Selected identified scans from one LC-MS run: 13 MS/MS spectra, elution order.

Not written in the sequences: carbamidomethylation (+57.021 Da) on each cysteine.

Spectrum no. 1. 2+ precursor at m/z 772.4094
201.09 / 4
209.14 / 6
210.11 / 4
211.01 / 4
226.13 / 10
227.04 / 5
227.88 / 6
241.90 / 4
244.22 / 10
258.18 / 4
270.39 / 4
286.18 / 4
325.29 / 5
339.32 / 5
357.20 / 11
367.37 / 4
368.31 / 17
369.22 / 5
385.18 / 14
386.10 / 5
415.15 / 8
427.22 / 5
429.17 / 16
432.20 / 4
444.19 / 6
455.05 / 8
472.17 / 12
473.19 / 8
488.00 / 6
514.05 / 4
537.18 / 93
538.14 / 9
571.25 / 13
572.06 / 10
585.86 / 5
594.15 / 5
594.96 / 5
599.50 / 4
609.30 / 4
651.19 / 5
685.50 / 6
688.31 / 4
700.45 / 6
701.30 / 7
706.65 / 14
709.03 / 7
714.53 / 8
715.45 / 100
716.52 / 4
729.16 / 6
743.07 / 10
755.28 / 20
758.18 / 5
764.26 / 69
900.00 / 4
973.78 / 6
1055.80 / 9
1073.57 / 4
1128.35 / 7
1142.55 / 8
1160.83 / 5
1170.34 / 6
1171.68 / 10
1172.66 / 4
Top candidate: DKLDSEREVSPLR (99%)
Intensity explained: 41%; Backbone bonds with an ion: 6 of 12; Precursor neutral mass: 1542.804 Da
Peaks accounted for: b2-H2O (226.13) | b2 (244.22) | b3 (357.20) | y3 (385.18) | y3 M+1 (386.10) | y7^2+ (429.17) | a4 (444.19) | b4-NH3 or y4-NH3 (455.05) | b4 or y4 (472.17) | y9^2+ or b9^2+ (537.18) | y5 (571.25) | b6 (688.31) | y6 (700.45) | prec-NH3^2+ (764.26) | b10-NH3 (1142.55)

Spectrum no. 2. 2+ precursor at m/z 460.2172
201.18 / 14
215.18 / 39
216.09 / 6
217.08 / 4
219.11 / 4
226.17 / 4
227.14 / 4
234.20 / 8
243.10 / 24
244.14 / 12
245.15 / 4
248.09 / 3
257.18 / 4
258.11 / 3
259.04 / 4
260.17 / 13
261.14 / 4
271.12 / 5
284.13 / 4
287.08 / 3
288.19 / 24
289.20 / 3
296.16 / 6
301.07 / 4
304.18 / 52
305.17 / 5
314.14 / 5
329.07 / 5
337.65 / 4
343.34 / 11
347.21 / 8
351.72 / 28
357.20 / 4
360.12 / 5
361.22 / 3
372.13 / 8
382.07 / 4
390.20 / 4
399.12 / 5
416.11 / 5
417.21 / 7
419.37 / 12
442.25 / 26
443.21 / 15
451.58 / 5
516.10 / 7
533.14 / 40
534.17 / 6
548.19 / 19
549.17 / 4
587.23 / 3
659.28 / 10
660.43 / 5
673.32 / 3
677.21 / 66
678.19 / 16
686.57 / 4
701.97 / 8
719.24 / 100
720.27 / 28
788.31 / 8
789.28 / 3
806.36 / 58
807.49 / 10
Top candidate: SLWNDER (95%)
Intensity explained: 31%; Backbone bonds with an ion: 4 of 6; Precursor neutral mass: 918.420 Da
Peaks accounted for: b2 (201.18) | y2 (304.18) | y3 (419.37) | y4 (533.14) | y4 M+1 (534.17) | y5 (719.24) | y5 M+1 (720.27)

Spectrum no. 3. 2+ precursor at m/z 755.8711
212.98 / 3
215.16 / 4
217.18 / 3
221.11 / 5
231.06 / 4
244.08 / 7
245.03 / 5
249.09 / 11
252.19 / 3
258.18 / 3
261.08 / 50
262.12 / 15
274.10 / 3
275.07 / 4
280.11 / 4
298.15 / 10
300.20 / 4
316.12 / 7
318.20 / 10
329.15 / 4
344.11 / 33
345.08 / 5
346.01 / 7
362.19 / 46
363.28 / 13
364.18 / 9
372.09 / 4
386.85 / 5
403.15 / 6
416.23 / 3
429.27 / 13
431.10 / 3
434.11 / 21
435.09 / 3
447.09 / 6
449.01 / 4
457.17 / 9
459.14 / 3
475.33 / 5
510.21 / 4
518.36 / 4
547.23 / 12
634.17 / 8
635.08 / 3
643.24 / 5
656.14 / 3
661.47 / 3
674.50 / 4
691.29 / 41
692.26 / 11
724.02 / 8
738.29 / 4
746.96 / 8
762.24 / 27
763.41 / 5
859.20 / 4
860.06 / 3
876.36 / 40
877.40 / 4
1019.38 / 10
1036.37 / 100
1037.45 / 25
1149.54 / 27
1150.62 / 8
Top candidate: IM[Oxidation]TICNAGSIATSR (99%)
Intensity explained: 73%; Backbone bonds with an ion: 10 of 13; Precursor neutral mass: 1509.728 Da
Peaks accounted for: y2-H2O (244.08) | b2 (261.08) | y2 (262.12) | b3-H2O (344.11) | b3 (362.19) | b3 M+1 (363.28) | y4-H2O (416.23) | y4 (434.11) | y4 M+1 (435.09) | a4 (447.09) | b4-H2O (457.17) | y5 (547.23) | y6 (634.17) | y7 (691.29) | y7 M+1 (692.26) | prec-H2O^2+ (746.96) | y8 (762.24) | y8 M+1 (763.41) | y9 (876.36) | y10-NH3 (1019.38) | y10 (1036.37) | y10 M+1 (1037.45) | y11 (1149.54) | y11 M+1 (1150.62)

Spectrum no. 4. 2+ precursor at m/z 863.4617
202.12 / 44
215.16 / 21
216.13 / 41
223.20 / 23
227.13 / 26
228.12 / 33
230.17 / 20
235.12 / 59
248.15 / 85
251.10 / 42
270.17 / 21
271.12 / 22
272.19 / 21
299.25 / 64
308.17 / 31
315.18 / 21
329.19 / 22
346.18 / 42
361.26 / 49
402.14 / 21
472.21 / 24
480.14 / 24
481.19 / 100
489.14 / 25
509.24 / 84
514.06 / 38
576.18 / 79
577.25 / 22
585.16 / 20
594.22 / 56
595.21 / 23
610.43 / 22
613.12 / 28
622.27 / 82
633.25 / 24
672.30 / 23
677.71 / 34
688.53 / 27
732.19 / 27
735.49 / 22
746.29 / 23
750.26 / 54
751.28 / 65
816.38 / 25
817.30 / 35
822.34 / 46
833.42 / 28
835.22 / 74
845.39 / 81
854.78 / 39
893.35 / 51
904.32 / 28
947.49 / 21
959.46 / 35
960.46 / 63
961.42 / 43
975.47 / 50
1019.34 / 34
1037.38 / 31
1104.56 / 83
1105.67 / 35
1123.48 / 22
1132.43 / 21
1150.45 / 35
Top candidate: SNLGHLEAASGISQLTK (99%)
Intensity explained: 48%; Backbone bonds with an ion: 13 of 16; Precursor neutral mass: 1724.909 Da
Peaks accounted for: b2 (202.12) | y2-H2O (230.17) | y2 (248.15) | b3 (315.18) | y3 (361.26) | y4-NH3 (472.21) | a5 (481.19) | y4 (489.14) | b5 (509.24) | y5 (576.18) | y5 M+1 (577.25) | b6 (622.27) | y6-NH3 (672.30) | y7 (746.29) | b7 (751.28) | y8-NH3 (816.38) | b8 (822.34) | y8 (833.42) | prec-H2O^2+ (854.78) | b9 (893.35) | y9 (904.32) | y10 (975.47) | b11 (1037.38) | y11 (1104.56) | y11 M+1 (1105.67) | b12-H2O (1132.43) | b12 (1150.45)

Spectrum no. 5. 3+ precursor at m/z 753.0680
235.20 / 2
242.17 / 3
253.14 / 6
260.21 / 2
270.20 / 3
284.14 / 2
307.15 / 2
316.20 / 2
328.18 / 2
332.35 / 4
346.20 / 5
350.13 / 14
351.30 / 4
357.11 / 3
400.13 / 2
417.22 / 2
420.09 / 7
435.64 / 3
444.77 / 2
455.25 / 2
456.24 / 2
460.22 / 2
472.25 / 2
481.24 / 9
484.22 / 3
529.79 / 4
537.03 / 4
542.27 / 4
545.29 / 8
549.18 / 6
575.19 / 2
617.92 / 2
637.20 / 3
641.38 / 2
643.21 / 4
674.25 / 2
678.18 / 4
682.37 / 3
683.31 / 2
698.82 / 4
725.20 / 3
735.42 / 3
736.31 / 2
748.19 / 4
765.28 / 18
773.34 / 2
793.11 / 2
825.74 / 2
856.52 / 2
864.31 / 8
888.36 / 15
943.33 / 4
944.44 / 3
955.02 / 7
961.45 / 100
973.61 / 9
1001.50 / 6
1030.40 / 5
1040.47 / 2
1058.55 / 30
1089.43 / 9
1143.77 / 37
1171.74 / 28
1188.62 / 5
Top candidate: VLHPVCGKPMVEHVVDEALK (90%)
Intensity explained: 7%; Backbone bonds with an ion: 4 of 19; Precursor neutral mass: 2256.182 Da
Peaks accounted for: y2-H2O (242.17) | y2 (260.21) | b3 (350.13) | b3 M+1 (351.30) | y4 (460.22) | y13^2+ (748.19)

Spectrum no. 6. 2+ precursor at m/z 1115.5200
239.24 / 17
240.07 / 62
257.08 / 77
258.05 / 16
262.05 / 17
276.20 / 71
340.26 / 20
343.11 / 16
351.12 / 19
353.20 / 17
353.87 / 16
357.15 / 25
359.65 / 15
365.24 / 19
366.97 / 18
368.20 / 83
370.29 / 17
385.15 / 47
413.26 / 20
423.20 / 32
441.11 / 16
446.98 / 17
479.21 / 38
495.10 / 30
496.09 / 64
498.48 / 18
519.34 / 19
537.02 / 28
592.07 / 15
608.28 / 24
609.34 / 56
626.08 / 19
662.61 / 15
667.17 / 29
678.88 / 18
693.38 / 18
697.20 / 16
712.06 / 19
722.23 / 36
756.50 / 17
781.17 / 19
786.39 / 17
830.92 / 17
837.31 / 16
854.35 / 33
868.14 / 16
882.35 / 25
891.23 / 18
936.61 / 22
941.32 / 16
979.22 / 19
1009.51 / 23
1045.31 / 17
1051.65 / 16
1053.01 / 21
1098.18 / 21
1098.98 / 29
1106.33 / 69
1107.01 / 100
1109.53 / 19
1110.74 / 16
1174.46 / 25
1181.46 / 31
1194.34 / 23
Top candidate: QQQQLLDDSEHQLDEFKE (99%)
Intensity explained: 44%; Backbone bonds with an ion: 9 of 17; Precursor neutral mass: 2229.025 Da
Peaks accounted for: b2-NH3 (240.07) | b2 (257.08) | y2 (276.20) | a3 (357.15) | b3-NH3 (368.20) | b3 (385.15) | y3 (423.20) | b4-H2O (495.10) | b4-NH3 (496.09) | b5-H2O (608.28) | b5-NH3 (609.34) | y5 (667.17) | b7-NH3 (837.31) | b7 (854.35) | y8 (1045.31) | y17^2+ (1051.65) | prec-H2O^2+ (1106.33) | y9 (1174.46)

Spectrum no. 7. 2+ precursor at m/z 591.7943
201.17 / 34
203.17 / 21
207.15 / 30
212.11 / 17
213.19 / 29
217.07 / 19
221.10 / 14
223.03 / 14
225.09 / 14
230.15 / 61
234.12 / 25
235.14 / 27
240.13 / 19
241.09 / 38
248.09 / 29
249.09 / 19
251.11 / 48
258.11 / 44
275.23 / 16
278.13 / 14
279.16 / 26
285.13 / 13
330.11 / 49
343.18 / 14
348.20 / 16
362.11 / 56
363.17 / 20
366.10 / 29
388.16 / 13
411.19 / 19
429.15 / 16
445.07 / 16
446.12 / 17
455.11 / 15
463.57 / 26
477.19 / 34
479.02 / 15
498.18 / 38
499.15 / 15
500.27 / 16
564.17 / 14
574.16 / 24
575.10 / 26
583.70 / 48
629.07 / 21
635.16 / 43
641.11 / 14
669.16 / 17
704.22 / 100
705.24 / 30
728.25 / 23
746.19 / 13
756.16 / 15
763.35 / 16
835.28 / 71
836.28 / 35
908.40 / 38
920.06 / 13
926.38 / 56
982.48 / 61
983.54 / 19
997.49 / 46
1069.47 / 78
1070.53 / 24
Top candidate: ISFMLNDSGAK (99%)
Intensity explained: 38%; Backbone bonds with an ion: 7 of 10; Precursor neutral mass: 1181.574 Da
Peaks accounted for: b2 (201.17) | y3 (275.23) | b3-H2O (330.11) | b3 (348.20) | y4 (362.11) | y5 (477.19) | b4 (479.02) | b5-H2O or y6-NH3 (574.16) | y7 (704.22) | y7 M+1 (705.24) | y8 (835.28) | y8 M+1 (836.28) | b8 (908.40) | y9 (982.48) | y9 M+1 (983.54) | y10 (1069.47) | y10 M+1 (1070.53)

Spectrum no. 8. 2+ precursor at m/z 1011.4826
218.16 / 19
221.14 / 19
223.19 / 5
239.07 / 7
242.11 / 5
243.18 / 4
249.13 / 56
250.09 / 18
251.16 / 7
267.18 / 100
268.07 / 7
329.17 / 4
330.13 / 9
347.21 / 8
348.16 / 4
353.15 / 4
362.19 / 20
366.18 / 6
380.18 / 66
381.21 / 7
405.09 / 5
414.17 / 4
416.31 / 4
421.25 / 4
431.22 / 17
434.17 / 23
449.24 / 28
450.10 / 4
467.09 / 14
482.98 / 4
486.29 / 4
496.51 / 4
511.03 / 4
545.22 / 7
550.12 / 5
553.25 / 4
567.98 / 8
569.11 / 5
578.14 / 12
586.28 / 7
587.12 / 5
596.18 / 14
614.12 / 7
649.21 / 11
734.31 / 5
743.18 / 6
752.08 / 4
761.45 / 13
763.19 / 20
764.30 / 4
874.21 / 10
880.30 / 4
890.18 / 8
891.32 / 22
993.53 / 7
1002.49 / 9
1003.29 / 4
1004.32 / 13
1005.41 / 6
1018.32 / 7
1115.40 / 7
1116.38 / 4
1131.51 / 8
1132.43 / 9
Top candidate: EHLSFFEQLQNSQSEAK (99%)
Intensity explained: 75%; Backbone bonds with an ion: 13 of 16; Precursor neutral mass: 2020.951 Da
Peaks accounted for: y2 (218.16) | a2 (239.07) | b2-H2O (249.13) | b2 (267.18) | y3-H2O (329.17) | y3-NH3 (330.13) | y3 (347.21) | b3-H2O (362.19) | b3 (380.18) | b3 M+1 (381.21) | y4 (434.17) | b4-H2O (449.24) | b4-H2O M+1 (450.10) | b4 (467.09) | y5-NH3 (545.22) | a5 (586.28) | b5-H2O (596.18) | b5 (614.12) | y6 (649.21) | b6-H2O (743.18) | b6 (761.45) | y7 (763.19) | y7 M+1 (764.30) | y8-NH3 (874.21) | b7 (890.18) | y8 (891.32) | prec-H2O^2+ (1002.49) | y9 (1004.32) | y9 M+1 (1005.41) | b8 (1018.32) | y10-NH3 (1115.40) | y10-NH3 M+1 (1116.38) | b9 (1131.51) | y10 (1132.43)

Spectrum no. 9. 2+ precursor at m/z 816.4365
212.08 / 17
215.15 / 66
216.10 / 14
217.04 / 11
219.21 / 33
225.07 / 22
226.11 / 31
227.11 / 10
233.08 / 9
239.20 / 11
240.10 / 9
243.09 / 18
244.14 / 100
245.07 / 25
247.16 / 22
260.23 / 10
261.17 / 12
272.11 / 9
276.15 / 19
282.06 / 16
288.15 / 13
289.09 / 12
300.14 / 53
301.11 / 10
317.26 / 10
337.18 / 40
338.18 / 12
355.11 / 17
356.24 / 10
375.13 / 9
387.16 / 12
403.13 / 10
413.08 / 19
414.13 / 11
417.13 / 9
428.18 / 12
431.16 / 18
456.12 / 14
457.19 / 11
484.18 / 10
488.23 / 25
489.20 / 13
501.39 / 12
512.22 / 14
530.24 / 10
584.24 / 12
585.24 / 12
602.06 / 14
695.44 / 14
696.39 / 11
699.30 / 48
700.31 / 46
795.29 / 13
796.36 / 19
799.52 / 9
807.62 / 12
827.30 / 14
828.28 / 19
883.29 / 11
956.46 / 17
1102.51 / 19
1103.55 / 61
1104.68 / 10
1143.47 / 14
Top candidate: EIGMVFQKPNPFPK (99%)
Intensity explained: 44%; Backbone bonds with an ion: 8 of 13; Precursor neutral mass: 1630.858 Da
Peaks accounted for: a2 (215.15) | b2-H2O (225.07) | y2-H2O (226.11) | b2 (243.09) | y2 (244.14) | a3 (272.11) | b3-H2O (282.06) | b3 (300.14) | a4 (403.13) | b4-H2O (413.08) | b4 (431.16) | y4 (488.23) | b5-H2O (512.22) | b5 (530.24) | y5-H2O (584.24) | y5-NH3 (585.24) | y12^2+ (695.44) | y6 (699.30) | prec-H2O^2+ (807.62) | y7 (827.30) | y9 (1102.51)

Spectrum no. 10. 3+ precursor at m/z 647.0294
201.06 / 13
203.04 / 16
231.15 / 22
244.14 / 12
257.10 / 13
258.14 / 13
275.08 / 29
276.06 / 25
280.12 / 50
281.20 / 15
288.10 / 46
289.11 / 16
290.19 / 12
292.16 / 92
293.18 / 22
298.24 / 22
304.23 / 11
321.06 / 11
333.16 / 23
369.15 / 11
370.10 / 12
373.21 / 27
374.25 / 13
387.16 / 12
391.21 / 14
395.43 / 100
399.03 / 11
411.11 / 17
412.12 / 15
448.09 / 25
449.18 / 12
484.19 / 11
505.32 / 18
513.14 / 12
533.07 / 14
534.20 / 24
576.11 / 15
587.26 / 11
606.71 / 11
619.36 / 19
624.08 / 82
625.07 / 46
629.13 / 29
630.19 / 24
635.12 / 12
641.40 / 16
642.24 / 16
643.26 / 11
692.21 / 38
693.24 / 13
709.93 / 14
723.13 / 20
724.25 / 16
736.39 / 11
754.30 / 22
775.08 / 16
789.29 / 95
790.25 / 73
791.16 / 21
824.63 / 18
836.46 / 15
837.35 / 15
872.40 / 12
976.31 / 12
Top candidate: LSALQAGLPLSVPGMTIDR (90%)
Intensity explained: 27%; Backbone bonds with an ion: 6 of 18; Precursor neutral mass: 1938.066 Da
Peaks accounted for: b2 (201.06) | a3 (244.14) | y7^2+ (395.43) | b5 (513.14) | b13^2+ (624.08) | y5 (635.12) | y6 (692.21) | y6 M+1 (693.24) | b8-H2O (736.39) | b8 (754.30) | y7 (789.29)

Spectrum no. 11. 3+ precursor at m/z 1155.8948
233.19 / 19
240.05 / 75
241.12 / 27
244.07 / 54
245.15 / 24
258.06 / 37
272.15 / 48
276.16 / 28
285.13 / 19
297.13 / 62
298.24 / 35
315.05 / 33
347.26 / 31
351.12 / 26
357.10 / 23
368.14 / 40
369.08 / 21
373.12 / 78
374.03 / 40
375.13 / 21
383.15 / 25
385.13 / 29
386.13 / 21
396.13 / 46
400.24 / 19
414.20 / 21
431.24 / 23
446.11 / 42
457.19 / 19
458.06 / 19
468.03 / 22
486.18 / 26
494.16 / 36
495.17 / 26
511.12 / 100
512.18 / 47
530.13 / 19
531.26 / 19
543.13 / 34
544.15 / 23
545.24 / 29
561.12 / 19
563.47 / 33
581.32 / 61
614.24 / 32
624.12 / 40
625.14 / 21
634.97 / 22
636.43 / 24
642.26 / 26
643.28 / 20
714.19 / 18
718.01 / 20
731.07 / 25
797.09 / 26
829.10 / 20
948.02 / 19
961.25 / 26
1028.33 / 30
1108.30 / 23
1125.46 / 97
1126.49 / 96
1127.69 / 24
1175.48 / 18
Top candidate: EQGVDLIDCSSGALVHADINVFPGYQVSFAEK (90%)
Intensity explained: 31%; Backbone bonds with an ion: 12 of 31; Precursor neutral mass: 3464.663 Da
Peaks accounted for: b2-H2O (240.05) | b2 (258.06) | y2 (276.16) | b3 (315.05) | y3 (347.26) | b4-H2O (396.13) | b4 (414.20) | y8^2+ (486.18) | y4 (494.16) | b5-H2O (511.12) | y5 (581.32) | b6 (642.26) | y9 (1028.33) | y10 (1125.46) | y22^2+ (1175.48)

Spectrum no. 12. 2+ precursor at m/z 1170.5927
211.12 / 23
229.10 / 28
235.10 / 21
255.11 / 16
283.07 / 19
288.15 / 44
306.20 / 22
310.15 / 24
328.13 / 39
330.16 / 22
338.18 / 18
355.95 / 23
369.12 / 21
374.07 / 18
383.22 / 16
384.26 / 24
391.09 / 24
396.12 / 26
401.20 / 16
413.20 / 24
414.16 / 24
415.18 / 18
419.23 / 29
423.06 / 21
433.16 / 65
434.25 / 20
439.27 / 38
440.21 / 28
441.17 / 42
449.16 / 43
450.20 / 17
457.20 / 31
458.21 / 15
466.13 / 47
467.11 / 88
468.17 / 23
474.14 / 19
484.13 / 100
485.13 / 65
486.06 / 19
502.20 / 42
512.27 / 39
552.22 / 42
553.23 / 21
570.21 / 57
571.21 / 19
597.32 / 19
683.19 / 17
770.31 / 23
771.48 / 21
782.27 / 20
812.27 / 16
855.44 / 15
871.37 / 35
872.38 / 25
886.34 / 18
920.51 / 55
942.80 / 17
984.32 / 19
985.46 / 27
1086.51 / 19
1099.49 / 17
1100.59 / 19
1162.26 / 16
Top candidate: TTGNGAPTELAIDDITSLHPLGF (90%)
Intensity explained: 33%; Backbone bonds with an ion: 7 of 22; Precursor neutral mass: 2339.171 Da
Peaks accounted for: b4-H2O (355.95) | b4 (374.07) | b5-H2O (413.20) | b5-NH3 (414.16) | y4 (433.16) | y4 M+1 (434.25) | a6 (474.14) | b6-H2O (484.13) | b6 (502.20) | y5-H2O (552.22) | y5-H2O M+1 (553.23) | y5 (570.21) | b8-NH3 or y6 (683.19) | y7 (770.31) | b9-NH3 (812.27) | y8 (871.37) | y8 M+1 (872.38) | y9 or y19^2+ (984.32) | y10 (1099.49)

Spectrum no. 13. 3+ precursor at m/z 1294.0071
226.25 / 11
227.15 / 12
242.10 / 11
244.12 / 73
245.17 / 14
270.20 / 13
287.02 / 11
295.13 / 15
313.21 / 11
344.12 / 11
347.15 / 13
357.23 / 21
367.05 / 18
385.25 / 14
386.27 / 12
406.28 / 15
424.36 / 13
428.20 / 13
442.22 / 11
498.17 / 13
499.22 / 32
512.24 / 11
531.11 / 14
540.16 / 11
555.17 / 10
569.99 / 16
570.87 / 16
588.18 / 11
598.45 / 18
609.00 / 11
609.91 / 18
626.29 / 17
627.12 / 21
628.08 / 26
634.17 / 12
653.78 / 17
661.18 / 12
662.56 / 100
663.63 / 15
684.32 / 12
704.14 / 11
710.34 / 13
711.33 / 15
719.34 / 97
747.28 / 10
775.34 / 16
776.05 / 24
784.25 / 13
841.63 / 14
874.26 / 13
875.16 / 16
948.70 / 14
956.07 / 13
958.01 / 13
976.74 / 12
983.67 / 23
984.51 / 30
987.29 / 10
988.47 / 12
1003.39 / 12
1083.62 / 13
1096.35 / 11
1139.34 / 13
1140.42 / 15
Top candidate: GIVWCASHNNLALLMSQAGPSVTIEPVSYWVAALPK (90%)
Intensity explained: 37%; Backbone bonds with an ion: 10 of 35; Precursor neutral mass: 3878.999 Da
Peaks accounted for: y2-NH3 (227.15) | a3 (242.10) | y2 (244.12) | b3 (270.20) | y3 (357.23) | y4 (428.20) | y5 (499.22) | y6 (598.45) | b12^2+ (662.56) | b13^2+ (719.34) | b14^2+ (775.34) | b17^2+ or y18-H2O^2+ (948.70) | b10 (1139.34)

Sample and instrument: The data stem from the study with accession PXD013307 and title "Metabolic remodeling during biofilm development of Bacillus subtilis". The sample was obtained from Bacillus subtilis subsp. subtilis NCIB 3610 = ATCC 6051 = DSM 10. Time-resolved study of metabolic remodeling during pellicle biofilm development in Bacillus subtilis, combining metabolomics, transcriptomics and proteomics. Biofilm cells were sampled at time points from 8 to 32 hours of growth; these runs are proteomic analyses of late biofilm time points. The sample: strain: NCIB 3610; material: pellicle biofilm cells; time: 32 h. The digesting enzyme was trypsin. For these spectra the fragmentation method was HCD. Fragment m/z values are accurate only to about 0.5.